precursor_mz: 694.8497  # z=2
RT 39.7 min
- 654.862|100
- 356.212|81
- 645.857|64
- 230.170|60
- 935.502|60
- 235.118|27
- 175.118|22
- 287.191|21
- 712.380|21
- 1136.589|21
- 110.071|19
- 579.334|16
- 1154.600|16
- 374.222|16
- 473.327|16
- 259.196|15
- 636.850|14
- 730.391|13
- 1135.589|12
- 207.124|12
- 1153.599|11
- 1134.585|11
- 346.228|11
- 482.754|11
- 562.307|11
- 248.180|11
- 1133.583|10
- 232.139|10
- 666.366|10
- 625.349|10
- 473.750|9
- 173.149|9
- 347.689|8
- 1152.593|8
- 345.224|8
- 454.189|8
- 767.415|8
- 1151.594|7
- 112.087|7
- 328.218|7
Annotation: 110.071 [imm. H], 112.087 [imm. R-17], 175.118 [y(1)], 207.124 [PH-28 internal], 230.170 [cleaved tag], 232.139 [y(2)], 235.118 [PH internal], 259.196 [a(1)], 287.191 [b(1)], 345.224 [y(3)], 356.212 [b(2)-98], 454.189 [b(2)], 473.750 [b(8)-98^2], 562.307 [y(5)-17], 579.334 [y(5)], 625.349 [b(5)-98], 645.857 [parent-98^2], 666.366 [y(6)], 712.380 [b(6)-98], 767.415 [y(7)], 935.502 [y(9)]
Proposed peptide: [+229.1629]-GS[+79.9663]PATSPHLGR 99%
Mods: a TMT 6/10/11-plex tag on the N-terminus and phosphorylation on S2
Molecular formula: C53[13C]4H95N17[15N]O20P
Calculated mass: 1387.6812 Da
Matched intensity: 62%
Bonds covered: 8 of 10
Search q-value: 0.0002
Source protein: Ras and Rab interactor 1 (RIN1, Q13671)
Position in protein: 332-342
Taxon: Homo sapiens
Measured neutral mass: 1387.685 Da

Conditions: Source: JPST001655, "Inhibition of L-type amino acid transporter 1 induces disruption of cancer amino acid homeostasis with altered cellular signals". The specimen is from Homo sapiens. Conditions of this sample: material: biliary tract cancer cells; strain: KKU-100; time: 15 min; extract: Fe(III)-IMAC phosphopeptide enrichment. Enzymatic digestion was performed using trypsin. Measured on Q Exactive.